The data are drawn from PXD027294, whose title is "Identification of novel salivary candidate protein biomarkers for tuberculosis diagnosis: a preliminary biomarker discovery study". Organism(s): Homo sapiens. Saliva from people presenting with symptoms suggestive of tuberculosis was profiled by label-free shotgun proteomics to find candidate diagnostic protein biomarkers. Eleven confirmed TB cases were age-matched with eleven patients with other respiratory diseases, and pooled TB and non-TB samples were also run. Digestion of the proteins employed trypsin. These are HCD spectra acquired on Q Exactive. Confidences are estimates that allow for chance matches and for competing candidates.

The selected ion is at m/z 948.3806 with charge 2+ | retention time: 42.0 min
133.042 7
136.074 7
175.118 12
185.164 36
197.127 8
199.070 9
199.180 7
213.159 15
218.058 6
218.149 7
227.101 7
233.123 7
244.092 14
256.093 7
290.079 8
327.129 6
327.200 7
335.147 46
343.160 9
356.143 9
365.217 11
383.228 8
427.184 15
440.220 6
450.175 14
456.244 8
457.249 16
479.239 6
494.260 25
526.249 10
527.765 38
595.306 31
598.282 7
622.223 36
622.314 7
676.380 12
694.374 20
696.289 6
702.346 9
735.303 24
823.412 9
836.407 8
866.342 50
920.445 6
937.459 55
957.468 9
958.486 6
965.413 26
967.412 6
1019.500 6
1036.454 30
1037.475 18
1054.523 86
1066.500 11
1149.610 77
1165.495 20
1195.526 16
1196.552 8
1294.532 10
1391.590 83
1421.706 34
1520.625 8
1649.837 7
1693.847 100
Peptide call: GTGC[+57.0215]EPEEAVMIGDDC[+57.0215]R
How sure: secure
Modified residues: carbamidomethylation on C4 and carbamidomethylation on C16
Theoretical neutral mass: 1894.7495 Da
Bond coverage: 12 of 16
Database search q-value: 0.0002
Source protein: Haloacid dehalogenase-like hydrolase domain-containing protein 2 (HDHD2, Q9H0R4)
Protein positions: 191-207
Protein's organism: Homo sapiens
Fragment assignments: imm C(cam) = 133.04; y1 = 175.12; y2 = 335.15; internal-EPE = 356.14; y3 = 450.18; internal-PEEAV = 526.25; y5 = 622.22; y12²⁺ = 696.29; y6 = 735.30; y7 = 866.34; y8 = 965.41; y9 = 1036.45; y10 = 1165.50; y11 = 1294.53; y12 = 1391.59; y13 = 1520.63